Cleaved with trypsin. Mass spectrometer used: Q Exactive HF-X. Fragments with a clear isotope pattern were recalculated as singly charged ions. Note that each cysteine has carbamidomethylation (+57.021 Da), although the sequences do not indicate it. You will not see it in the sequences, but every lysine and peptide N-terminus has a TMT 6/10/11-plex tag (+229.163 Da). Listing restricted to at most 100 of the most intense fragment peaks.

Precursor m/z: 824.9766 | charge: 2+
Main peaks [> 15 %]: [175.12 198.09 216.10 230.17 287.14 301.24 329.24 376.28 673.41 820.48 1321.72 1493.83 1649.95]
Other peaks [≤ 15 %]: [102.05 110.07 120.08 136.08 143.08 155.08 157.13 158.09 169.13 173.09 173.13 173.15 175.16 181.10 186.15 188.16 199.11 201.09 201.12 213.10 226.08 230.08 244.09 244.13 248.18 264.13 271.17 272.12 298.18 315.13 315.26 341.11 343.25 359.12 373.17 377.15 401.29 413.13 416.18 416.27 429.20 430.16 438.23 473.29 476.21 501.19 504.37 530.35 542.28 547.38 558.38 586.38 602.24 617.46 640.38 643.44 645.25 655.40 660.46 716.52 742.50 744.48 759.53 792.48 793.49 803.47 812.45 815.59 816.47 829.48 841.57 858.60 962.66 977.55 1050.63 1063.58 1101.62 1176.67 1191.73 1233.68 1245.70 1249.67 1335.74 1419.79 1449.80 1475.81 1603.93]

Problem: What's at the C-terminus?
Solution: R = arginine.

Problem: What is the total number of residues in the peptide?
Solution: A total of 13 residues.

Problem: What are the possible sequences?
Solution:
1) VSGISFPTTELLR, probability 0.99

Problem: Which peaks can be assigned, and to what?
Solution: 175.12 = y1, 401.29 = y3, 829.48 = y7, 1063.58 = y9, 1176.67 = y10, 1233.68 = y11, 329.24 = b1, 416.27 = b2, 473.29 = b3, 586.38 = b4, 673.41 = b5, 820.48 = b6, 158.09 = y1-NH3, 271.17 = y2-NH3, 812.45 = y7-NH3, 655.40 = b5-H2O, 1101.62 = b9-H2O, 301.24 = a1, 558.38 = a4, 792.48 = a6, 429.20 = internal PTTE, 542.28 = internal PTTEL, 102.05 = immonium E, 120.08 = immonium F, 230.17 = whole tag